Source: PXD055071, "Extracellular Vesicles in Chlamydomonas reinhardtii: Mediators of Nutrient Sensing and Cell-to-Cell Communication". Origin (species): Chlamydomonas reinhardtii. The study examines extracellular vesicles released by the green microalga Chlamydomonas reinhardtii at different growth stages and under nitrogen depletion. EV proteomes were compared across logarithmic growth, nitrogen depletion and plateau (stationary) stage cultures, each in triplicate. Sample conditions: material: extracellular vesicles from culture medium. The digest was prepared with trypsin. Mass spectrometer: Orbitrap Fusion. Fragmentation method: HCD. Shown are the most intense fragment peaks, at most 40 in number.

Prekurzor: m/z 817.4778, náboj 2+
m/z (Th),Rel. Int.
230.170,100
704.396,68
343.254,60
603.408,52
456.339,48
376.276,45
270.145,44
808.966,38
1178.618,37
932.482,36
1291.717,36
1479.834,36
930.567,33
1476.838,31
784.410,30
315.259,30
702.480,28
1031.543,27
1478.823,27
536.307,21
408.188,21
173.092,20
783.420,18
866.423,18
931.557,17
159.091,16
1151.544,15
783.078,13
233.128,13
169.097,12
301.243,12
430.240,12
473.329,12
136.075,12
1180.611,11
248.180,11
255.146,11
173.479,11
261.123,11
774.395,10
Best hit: [TMT6plex]-ILFVNNPAC[Carbamidomethyl]K[TMT6plex] 0.99
Modified residues: a TMT 6/10/11-plex tag on the N-terminus, carbamidomethylation on C9 and a TMT 6/10/11-plex tag on K10
Calculated monoisotopic mass: 1632.9427 Da
Matched intensity: 58%
Bonds covered: 7 of 9
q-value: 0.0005
From protein: Protein kinase domain-containing protein (CHLRE_10g436100v5, A0A2K3DA80)
Protein positions: 311-320
Order not shown by the fragments: P7-A8
Explained peaks: int. PA 169.097 | intact tag 230.170 | a1 315.259 | b1 343.254 | y1 376.276 | b2 456.339 | y2 536.307 | b3 603.408 | b4 702.480 | y4 704.396 | prec-NH3^2 808.966 | b6 930.567 | y6 932.482 | y7 1031.543 | y8 1178.618